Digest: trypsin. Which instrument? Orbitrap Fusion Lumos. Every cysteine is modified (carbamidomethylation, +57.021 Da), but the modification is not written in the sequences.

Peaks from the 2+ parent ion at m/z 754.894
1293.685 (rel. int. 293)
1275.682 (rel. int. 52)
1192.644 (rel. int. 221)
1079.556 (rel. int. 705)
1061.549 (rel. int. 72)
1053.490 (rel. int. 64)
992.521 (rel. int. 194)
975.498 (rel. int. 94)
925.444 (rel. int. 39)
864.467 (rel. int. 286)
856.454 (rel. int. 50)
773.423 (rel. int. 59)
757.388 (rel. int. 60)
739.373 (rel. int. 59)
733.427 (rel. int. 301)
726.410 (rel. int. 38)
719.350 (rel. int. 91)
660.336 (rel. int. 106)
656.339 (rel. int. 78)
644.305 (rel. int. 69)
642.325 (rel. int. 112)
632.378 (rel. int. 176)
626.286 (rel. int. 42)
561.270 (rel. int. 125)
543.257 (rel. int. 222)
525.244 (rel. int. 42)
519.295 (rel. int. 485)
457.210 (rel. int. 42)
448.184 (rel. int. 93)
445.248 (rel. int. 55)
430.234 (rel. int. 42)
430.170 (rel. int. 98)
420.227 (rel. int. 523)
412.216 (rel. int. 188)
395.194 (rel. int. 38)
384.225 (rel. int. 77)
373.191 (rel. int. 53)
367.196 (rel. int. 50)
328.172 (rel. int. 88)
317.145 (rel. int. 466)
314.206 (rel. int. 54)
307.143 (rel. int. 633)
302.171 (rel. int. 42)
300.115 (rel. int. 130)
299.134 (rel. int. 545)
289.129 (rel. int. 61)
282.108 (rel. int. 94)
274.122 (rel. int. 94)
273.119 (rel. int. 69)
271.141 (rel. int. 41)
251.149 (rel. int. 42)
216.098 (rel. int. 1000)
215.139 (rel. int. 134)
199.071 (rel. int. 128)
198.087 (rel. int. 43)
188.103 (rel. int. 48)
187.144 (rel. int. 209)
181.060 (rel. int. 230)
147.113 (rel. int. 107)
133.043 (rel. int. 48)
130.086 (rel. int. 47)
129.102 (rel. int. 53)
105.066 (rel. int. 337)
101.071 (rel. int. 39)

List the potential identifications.
SQTLSQMTIVLCK
Match confidence: secure, 99%

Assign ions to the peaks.
101.071 is imm Q, 129.102 is y1-H2O, 130.086 is y1-NH3, 133.043 is imm C(cam), 147.113 is y1, 187.144 is int TL-CO, 188.103 is a2, 198.087 is b2-H2O, 199.071 is b2-NH3, 215.139 is int TL, 216.098 is b2, 274.122 is int LC, 299.134 is b3-H2O, 300.115 is b3-NH3, 302.171 is int TLS, 307.143 is y2, 314.206 is int TIV, 317.145 is b3, 373.191 is int VLC, 412.216 is b4-H2O, 420.227 is y3, 445.248 is int MTIV, 448.184 is int SQMT, 519.295 is y4, 632.378 is y5, 733.427 is y6, 864.467 is y7, 975.498 is y8-NH3, 992.521 is y8, 1061.549 is y9-H2O, 1079.556 is y9, 1192.644 is y10, 1275.682 is y11-H2O, 1293.685 is y11

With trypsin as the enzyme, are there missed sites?
The peptide contains none.